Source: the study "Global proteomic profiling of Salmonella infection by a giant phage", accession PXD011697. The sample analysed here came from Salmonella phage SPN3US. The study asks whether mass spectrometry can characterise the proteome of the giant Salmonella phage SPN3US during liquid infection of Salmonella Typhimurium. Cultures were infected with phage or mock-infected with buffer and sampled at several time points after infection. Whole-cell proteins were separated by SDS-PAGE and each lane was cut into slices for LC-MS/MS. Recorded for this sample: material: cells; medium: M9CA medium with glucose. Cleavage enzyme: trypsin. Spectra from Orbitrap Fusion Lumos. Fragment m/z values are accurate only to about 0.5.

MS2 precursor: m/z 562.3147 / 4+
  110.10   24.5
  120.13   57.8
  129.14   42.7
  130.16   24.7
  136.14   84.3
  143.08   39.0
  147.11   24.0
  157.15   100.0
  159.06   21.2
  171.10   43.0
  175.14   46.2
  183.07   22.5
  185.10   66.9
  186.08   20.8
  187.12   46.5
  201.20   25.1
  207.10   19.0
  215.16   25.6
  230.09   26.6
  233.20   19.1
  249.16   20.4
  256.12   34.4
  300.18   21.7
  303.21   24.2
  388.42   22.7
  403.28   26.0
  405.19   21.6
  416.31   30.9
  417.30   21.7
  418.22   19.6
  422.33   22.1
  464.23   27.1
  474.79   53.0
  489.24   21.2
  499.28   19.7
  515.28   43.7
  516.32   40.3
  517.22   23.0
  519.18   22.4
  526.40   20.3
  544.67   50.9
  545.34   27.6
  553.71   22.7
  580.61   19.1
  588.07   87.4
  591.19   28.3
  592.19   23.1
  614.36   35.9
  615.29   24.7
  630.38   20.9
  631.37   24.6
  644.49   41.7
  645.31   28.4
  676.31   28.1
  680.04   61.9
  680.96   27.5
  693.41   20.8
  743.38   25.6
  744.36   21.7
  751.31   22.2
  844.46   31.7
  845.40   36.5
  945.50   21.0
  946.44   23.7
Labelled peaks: y1 +R at 175.14 | y2 +K at 303.21 | y3 +I at 416.31 | y4 +V at 515.28 | y5 +V at 614.36 | y6 +E at 743.38 | y7 +T at 844.46 | y8 +T at 945.50 | y10²⁺ +ND at 588.07 | y11²⁺ +L at 644.49 | y12²⁺ +A at 680.04 | b2 +VA at 171.10 | b3 +E at 300.18 | b6 +AGY at 591.19 | y1-H2O at 157.15 | a2 at 143.08 | a7 at 676.31 | Y immonium at 136.14
Best match: VAEAGYIAIALNDTTEVVIKR (99%)
Calculated mass: 2245.2318 Da
Matched intensity: 38%
Bond coverage: 14 of 20
Order not fixed by the main ion series: V1-A2, A4-Y6, I7-I9, N12-D13